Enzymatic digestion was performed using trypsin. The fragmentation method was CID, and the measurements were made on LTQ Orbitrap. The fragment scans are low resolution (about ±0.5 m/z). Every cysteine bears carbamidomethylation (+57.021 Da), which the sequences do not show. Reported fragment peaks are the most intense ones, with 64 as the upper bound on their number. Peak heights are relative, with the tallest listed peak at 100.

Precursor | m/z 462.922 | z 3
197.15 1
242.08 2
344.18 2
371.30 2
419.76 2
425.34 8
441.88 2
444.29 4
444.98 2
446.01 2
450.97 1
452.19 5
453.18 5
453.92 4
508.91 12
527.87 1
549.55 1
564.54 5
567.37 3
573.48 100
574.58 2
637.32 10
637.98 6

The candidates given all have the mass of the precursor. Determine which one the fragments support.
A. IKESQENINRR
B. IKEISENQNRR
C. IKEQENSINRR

Candidate B.

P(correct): 99%
Peak identities:
573.48: y9++ or y4
508.91: y8++
637.32: y10++
425.34: y10+++
452.19: y7++
344.18: y5++